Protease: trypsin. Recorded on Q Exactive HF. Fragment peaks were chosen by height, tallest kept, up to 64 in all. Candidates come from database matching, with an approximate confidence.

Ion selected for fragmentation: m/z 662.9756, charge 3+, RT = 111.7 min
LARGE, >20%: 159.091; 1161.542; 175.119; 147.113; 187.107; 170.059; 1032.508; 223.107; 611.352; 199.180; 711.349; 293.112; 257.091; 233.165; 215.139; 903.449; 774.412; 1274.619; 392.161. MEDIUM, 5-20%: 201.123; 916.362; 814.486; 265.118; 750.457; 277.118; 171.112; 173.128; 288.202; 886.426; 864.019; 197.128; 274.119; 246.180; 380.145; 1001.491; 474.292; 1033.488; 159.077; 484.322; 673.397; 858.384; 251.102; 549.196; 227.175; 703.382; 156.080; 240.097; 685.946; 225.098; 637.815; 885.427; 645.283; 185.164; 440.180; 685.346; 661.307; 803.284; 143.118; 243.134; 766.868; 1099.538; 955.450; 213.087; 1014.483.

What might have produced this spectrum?
WSYEFIEEEYHDIVK (prob. 99%)

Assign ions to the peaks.
y1 (147.11); imm(W) (159.09); y2 (246.18); b2 (274.12); SYE internal (380.15); YEF internal (440.18); y4 (474.29); y5 (611.35); y10²⁺ (637.82); y11²⁺ (711.35); y12-H2O²⁺ (766.87); y6 (774.41); y7-NH3 (886.43); y7 (903.45); y8-H2O (1014.48); y8 (1032.51); y9 (1161.54); y10 (1274.62)

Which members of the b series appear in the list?
b2.

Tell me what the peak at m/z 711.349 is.
The peak at m/z 711.349 comes from y11²⁺, that is, the last 11 residues (FIEEEYHDIVK), charge 2+.

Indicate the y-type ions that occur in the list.
y1, y2, y4, y5, y6, y7, y8, y9, y10 and y11.

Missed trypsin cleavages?
There are none.